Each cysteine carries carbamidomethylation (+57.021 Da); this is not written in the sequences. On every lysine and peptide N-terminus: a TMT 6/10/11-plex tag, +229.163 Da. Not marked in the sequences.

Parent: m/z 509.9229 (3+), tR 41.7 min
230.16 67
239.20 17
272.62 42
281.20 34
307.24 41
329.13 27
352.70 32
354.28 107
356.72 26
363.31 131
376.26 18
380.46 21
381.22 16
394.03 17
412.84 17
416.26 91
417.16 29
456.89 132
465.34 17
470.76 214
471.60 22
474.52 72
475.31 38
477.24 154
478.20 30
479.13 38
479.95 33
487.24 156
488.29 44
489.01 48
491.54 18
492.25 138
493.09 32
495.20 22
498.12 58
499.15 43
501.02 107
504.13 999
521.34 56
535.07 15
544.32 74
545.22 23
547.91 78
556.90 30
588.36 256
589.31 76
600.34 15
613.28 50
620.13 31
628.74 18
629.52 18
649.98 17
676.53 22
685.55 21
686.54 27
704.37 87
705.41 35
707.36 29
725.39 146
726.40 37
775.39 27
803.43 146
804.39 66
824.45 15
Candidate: GEQCVHTASGPR (high)
PTMs: only the fixed ones; Matched intensity: 60%; Species: Homo sapiens; Measured neutral mass: 1526.747 Da
Annotated peaks:
354.28 → y7-H2O++
363.31 → y7++
416.26 → y4+ or b2+
470.76 → b6++
487.24 → y5+
488.29 → y5+ isotope
504.13 → precursor-H2O+++
521.34 → b7++
544.32 → b3+
545.22 → b3+ isotope
588.36 → y6+
589.31 → y6+ isotope
704.37 → b4+
705.41 → b4+ isotope
725.39 → y7+
726.40 → y7+ isotope
803.43 → b5+
804.39 → b5+ isotope
824.45 → y8+

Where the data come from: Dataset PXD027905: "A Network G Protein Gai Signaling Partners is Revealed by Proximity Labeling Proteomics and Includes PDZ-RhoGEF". Sample from Homo sapiens. The study used BioID2 proximity labeling in intact cells to find proteins that selectively interact with the GTP-bound (active) form of Gαi1. Biotinylated proteins from cells expressing BioID2-tagged Gαi1 constructs, including a constitutively active mutant, were compared by TMT 10-plex quantitative proteomics. All conditions are multiplexed in one pooled, fractionated sample. The digestion used trypsin. Spectra were acquired by CID fragmentation; the instrument was Orbitrap Fusion. Fragment tolerance: 0.5 m/z.